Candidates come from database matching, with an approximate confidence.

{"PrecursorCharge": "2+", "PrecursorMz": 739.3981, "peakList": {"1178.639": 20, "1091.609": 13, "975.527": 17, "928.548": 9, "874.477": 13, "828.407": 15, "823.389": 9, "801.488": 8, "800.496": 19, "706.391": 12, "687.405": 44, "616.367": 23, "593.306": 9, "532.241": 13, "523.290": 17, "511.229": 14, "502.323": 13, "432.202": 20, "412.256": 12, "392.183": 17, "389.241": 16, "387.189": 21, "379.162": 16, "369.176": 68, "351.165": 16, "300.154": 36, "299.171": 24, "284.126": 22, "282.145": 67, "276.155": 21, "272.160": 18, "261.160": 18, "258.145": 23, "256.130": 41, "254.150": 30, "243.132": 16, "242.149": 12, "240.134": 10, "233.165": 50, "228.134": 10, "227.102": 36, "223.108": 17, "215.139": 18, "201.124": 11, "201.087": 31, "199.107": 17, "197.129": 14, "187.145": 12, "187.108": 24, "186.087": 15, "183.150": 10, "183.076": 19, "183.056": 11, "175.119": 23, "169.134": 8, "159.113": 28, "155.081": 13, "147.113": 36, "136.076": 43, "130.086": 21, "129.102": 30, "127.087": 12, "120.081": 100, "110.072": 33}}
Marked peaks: 129.10 y1-H2O; 130.09 y1-NH3; 136.08 immonium Y; 147.11 y1; 159.11 internal-SV-CO; 183.08 b2-H2O; 186.09 internal-AN; 187.11 internal-SV; 201.09 b2; 215.14 internal-LE-CO; 228.13 internal-NL; 242.15 internal-QI; 243.13 internal-LE; 258.15 y2-H2O; 272.16 a3; 276.16 y2; 282.15 b3-H2O; 299.17 internal-IAN; 300.15 b3; 369.18 b4-H2O; 379.16 internal-SYQ; 387.19 b4; 389.24 y3; 412.26 internal-IANL; 502.32 y4; 532.24 b5-H2O; 616.37 y5; 687.41 y6; 800.50 y7; 928.55 y8; 1091.61 y9; 1178.64 y10
Proposed sequence: (+42.01)-ASVSYQIANLLEK
ID confidence: high
Modified residues: acetylation on the N-terminus
Elemental formula: C66H108N16O22
Monoisotopic mass: 1476.7824 Da
Mass error: -0.5 ppm
Share of listed intensity explained: 54%
Cleavages seen: 11 of 12
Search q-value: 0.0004
Residues whose order the peaks leave open: A1-S2

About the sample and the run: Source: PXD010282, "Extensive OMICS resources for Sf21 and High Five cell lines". Species in the dataset: Spodoptera frugiperda and Trichoplusia ni. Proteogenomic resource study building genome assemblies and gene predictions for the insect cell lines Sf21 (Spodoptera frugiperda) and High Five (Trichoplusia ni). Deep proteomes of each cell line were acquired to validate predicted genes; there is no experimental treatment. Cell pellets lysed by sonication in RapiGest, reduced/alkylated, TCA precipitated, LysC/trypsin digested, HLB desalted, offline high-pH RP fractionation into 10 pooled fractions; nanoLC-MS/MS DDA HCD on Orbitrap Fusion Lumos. Conditions of this sample: strain: Sf21; material: cells; extract: tryptic peptides, high pH reversed-phase prefractionated; method: MaxQuant Andromeda peak list, HCD FTMS. Protein cleavage by trypsin. Peaks come from MaxQuant's processed lists, in which most multiply charged fragments are given as 1+.